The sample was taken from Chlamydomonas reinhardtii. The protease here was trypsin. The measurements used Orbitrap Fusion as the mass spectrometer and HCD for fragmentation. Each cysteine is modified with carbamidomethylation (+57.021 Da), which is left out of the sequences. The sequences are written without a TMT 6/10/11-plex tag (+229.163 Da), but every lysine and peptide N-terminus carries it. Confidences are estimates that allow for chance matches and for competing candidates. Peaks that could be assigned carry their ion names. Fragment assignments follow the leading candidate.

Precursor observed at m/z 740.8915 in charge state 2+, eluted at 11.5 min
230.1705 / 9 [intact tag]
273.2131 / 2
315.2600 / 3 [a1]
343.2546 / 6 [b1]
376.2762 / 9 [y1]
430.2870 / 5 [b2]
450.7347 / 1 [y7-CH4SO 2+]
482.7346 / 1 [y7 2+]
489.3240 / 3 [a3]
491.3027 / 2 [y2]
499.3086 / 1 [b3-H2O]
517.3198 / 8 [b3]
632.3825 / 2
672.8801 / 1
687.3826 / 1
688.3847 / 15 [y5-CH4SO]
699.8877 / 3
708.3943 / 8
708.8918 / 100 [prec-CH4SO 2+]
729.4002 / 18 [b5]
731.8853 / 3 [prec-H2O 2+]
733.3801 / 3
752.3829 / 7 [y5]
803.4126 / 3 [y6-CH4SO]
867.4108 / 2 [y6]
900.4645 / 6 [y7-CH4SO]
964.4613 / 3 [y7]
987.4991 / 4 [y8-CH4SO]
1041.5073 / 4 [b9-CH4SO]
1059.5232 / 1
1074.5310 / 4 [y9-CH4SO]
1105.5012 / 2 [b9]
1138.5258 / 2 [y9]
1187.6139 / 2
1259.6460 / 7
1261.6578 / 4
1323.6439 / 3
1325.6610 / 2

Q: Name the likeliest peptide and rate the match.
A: {"LSSPN(deam)GGM(ox)DK": "almost certain, 99%"}